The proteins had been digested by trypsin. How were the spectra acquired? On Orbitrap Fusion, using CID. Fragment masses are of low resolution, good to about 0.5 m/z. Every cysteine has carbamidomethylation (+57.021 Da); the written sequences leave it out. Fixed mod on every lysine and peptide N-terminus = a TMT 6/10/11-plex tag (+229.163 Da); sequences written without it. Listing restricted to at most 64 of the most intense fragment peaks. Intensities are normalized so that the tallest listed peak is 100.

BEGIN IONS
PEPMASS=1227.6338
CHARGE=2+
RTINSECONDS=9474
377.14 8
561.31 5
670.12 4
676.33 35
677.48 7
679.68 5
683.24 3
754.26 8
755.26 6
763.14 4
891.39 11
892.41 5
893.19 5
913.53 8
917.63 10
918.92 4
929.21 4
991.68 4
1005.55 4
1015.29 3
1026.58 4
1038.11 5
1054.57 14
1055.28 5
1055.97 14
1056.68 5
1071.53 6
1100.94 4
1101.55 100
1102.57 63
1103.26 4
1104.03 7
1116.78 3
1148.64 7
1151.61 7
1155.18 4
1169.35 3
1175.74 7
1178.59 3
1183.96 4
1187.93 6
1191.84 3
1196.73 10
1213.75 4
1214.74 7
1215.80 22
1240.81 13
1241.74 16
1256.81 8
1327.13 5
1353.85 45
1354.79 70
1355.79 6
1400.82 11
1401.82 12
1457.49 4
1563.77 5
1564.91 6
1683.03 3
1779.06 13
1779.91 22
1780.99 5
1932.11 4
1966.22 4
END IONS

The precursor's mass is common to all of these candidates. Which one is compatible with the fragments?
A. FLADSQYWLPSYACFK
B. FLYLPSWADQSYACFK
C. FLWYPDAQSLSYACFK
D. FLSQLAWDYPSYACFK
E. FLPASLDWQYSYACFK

FLADSQYWLPSYACFK (A). Matched b and y fragment ions: 17 for A, 5 for B, 7 for C, 7 for D and 5 for E.

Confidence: 99%
Matched peaks: 683.24 y3; 754.26 y4; 917.63 y5; 1101.55 y7; 1214.74 y8; 1400.82 y9; 1563.77 y10; 1779.06 y12; 377.14 b1; 561.31 b3; 676.33 b4; 891.39 b6; 1054.57 b7; 1240.81 b8; 1353.85 b9; 1932.11 b14; 1196.73 y8-18; 1683.03 b12-18; 1026.58 a7; 677.48 b4 isotope; 892.41 b6 isotope; 1102.57 y7 isotope; 1564.91 y10 isotope